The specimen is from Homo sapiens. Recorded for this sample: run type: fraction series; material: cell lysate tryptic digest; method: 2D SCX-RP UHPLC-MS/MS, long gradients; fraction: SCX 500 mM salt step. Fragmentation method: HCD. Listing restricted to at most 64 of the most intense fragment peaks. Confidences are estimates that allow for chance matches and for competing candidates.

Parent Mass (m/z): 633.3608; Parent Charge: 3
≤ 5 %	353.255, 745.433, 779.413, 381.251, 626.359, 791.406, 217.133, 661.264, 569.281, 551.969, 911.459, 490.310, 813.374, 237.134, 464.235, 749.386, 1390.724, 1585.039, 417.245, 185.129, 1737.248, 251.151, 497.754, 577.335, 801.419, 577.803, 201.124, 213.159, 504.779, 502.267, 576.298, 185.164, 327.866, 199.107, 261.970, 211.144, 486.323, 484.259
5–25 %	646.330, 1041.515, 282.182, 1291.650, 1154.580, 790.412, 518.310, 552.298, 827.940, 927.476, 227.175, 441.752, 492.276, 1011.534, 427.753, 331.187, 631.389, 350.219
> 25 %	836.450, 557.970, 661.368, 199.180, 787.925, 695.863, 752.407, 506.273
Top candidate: LLPAIVHINHQ[+0.9840]PFLER
ID confidence: 0.99
Next best: none close
Molecular formula: C89H140N24O22; Precursor mass error: +1.7 ppm; Cleavages seen: 11 of 15; Neutral mass: 1897.061 Da
Peak identities:
185.129 int. AI
185.164 int. IV-CO
199.180 a(2)
211.144 int. LP
213.159 int. IV
227.175 b(2)
237.134 int. VH
251.151 int. HI
282.182 int. LPA
331.187 y(5)^2
350.219 int. IVH
381.251 int. PAIV
417.245 y(3)
464.235 y(7)^2
518.310 int. PAIVH
557.970 y(14)^3
569.281 y(9)-NH3^2
577.803 y(9)^2
631.389 int. PAIVHI
646.330 y(10)^2
661.368 y(5)
695.863 y(11)^2
752.407 y(12)^2
779.413 y(13)-NH3^2
787.925 y(13)^2
790.412 y(6)
827.940 y(14)-NH3^2
836.450 y(14)^2
927.476 y(7)
1041.515 y(8)
1154.580 y(9)
1291.650 y(10)
1390.724 y(11)